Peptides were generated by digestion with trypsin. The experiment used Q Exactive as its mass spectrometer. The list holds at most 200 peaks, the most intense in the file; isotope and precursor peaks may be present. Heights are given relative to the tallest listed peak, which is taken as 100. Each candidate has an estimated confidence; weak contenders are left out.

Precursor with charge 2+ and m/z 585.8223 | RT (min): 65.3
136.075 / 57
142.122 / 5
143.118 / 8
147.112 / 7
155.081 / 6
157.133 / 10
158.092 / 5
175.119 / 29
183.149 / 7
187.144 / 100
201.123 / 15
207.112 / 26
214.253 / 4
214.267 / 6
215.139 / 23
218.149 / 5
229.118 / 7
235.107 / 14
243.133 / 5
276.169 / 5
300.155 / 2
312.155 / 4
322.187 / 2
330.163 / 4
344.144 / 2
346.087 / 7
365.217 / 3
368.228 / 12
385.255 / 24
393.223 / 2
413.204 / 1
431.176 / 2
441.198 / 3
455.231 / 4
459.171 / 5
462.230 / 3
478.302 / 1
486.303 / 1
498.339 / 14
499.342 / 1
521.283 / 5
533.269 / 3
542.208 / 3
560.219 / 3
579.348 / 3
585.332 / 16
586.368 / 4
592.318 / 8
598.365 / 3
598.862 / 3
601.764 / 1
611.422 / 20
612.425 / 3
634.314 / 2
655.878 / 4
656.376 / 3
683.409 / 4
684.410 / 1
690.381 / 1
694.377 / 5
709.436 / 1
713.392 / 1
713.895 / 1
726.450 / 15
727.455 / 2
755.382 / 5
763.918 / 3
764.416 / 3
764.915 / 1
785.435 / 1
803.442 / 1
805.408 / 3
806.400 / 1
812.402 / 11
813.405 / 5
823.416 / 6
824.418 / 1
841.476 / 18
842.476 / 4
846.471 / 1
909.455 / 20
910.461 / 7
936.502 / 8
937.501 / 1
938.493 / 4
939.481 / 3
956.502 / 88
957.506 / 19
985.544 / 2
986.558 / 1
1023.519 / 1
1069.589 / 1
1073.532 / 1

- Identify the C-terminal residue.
  That is arginine (R).

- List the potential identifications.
  TIDN(+0.98)DIIPIR
Reliability: high, 99%

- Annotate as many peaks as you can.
  a2 = 187.144, y8 = 956.502, y1 = 175.119, y3 = 385.255, b2 = 215.139, y5 = 611.422, y8 13C = 957.506, y7 = 841.476, y6 = 726.450, internal-ID-CO = 201.123, y4 = 498.339, y3-NH3 = 368.228, internal-DN(+0.98)D = 346.087, internal-ID = 229.118, internal-IDN(+0.98)D = 459.171, y1-NH3 = 158.092, b3 = 330.163, y7 13C = 842.476, b3-H2O = 312.155, y8-H2O = 938.493, y5 13C = 612.425, b5 = 560.219, b5-H2O = 542.208, y8-NH3 = 939.481, internal-IDN(+0.98) = 344.144, y6 13C = 727.455, y4 13C = 499.342, y9 = 1069.589

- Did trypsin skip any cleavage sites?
  Zero missed sites.

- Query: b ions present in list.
  b2, b3 and b5.

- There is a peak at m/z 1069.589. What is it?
  The ion at m/z 1069.589 is y9, corresponding to the last 9 residues (IDNDIIPIR), charge 1+.

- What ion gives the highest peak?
  That peak, m/z 187.144, is a2: the first 2 residues (TI), charge 1+, minus CO.